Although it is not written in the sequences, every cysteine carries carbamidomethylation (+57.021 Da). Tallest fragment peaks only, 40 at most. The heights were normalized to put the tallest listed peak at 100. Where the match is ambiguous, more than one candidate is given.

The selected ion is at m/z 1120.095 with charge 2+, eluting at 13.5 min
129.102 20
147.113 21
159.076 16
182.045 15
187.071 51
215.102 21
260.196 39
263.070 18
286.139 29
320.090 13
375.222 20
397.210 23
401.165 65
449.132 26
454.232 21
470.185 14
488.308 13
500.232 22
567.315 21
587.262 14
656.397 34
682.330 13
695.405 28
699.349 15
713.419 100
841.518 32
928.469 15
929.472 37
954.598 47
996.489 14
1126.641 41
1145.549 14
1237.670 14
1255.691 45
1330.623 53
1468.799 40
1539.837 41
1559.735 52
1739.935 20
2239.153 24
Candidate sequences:
#1 GEVDVSLANVEGDLKGPALDIK, near certain, 99%
Modified residues: none; Monoisotopic mass: 2238.1743 Da; Share of listed intensity explained: 70%; Observed mass: 2238.175 Da; Residues the ladder does not order: G1-E2, N9-V10, G12-D13, P17-A18
Peak identities: y1 147.113, y2 260.196, y3 375.222, y4 488.308, y6 656.397, y7 713.419, y8 841.518, y9 954.598, y11 1126.641, y12 1255.691, y14 1468.799, y15 1539.837, y17 1739.935, b2 187.071, b3 286.139, b4 401.165, b5 500.232, b6 587.262, y1-H2O 129.102, y7-H2O 695.405, y12-H2O 1237.670, b7-H2O 682.330, a2 159.076, internal-VD 215.102, internal-PALD 397.210

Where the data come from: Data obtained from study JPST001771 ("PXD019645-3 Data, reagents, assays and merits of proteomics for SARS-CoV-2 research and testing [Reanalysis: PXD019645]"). Proteins were cut into peptides with trypsin. The instrument used was Orbitrap Fusion Lumos.